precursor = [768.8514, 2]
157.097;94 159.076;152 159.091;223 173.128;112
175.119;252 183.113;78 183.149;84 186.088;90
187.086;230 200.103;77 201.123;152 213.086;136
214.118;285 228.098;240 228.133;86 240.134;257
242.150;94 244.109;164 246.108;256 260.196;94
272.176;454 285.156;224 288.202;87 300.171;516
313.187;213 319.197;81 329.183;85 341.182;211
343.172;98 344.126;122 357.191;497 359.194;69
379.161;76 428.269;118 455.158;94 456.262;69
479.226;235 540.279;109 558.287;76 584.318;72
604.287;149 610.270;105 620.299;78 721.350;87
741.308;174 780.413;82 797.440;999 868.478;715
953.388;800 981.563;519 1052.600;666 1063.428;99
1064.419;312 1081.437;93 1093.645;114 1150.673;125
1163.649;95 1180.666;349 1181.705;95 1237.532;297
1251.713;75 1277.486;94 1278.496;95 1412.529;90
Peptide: LWGVQPDMMC[+57.0215]TAK - secure, 99%
Mods: carbamidomethylation on C10
Calculated monoisotopic mass: 1535.6935 Da
Intensity explained: 35%
Backbone bonds with an ion: 8 of 12
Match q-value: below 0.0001
Protein: Aminotransferase, class III (SPOA0352, Q5LKM9)
Organism: Ruegeria pomeroyi
Observed mass: 1535.688 Da
Labelled peaks: {"y3": 319.197, "y4": 479.226, "y5": 610.270, "y6": 741.308, "y8": 953.388, "y9": 1081.437, "y11": 1237.532, "b2": 300.171, "b3": 357.191, "b4": 456.262, "b5": 584.318, "y2-NH3": 201.123, "y9-H2O": 1063.428, "y9-NH3": 1064.419, "a2": 272.176, "int. GVQ": 285.156, "int. PDM": 344.126, "imm W": 159.091}

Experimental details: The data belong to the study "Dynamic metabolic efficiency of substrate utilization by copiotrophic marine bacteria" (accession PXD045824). Species in the dataset: Alteromonas macleodii and Ruegeria pomeroyi DSS-3. The sample: strain: DSS-3; material: cells; medium: acetate. Digestion enzyme: trypsin. For these measurements the instrument was Orbitrap Fusion.